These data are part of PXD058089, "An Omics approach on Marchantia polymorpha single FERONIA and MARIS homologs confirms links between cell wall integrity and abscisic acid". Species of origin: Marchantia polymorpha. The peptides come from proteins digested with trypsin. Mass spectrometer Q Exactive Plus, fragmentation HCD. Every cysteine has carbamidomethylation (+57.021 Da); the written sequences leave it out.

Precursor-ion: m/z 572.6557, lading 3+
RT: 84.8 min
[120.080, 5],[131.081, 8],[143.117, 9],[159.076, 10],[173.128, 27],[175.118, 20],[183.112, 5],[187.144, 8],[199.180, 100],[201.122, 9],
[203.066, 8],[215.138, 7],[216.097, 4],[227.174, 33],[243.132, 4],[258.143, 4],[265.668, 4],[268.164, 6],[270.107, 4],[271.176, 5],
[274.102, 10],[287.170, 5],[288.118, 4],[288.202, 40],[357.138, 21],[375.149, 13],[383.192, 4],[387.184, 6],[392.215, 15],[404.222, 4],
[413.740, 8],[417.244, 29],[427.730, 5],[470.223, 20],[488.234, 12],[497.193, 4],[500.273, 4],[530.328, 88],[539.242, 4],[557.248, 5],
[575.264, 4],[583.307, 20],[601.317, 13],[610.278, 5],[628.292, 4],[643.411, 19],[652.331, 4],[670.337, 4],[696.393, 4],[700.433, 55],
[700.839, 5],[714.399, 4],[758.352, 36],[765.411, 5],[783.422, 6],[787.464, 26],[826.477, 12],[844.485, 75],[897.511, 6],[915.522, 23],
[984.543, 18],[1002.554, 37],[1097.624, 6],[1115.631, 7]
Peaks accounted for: 131.081: SA-CO internal, 159.076: SA internal, 173.128: IS-CO internal, 175.118: y1, 183.112: IS-H2O internal, 187.144: TL-CO internal, 199.180: a2, 201.122: IS internal, 203.066: SD internal, 215.138: TL internal, 216.097: SAG internal, 227.174: b2, 243.132: IE internal, 258.143: SGI internal, 265.668: y4²⁺, 270.107: DAT-H2O internal, 271.176: y2-NH3, 274.102: SDA internal, 288.118: DAT internal, 288.202: y2, 375.149: SDAT internal, 387.184: ISDA internal, 413.740: y8-H2O²⁺, 417.244: y3, 500.273: b5, 530.328: y4, 583.307: b6-H2O, 601.317: b6, 643.411: y5, 696.393: b7-H2O, 700.433: y6, 714.399: b7, 783.422: b8-H2O, 787.464: y7, 826.477: y8-H2O, 844.485: y8, 897.511: y9-H2O, 915.522: y9, 984.543: y10-H2O, 1002.554: y10, 1097.624: y11-H2O, 1115.631: y11
Best candidate: LISDATLSAGSGIIELR
Estimated confidence: 99%
Could also be: none close
PTMs: none | Formula: C74H130N20O26 | Calculated monoisotopic mass: 1714.9465 Da | Mass error: -0.7 ppm | Bond coverage: 13 of 16 | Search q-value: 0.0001 | From protein: Prohibitin (MARPO_0040s0040, A0A2R6X2L7) | Measured neutral mass: 1714.945 Da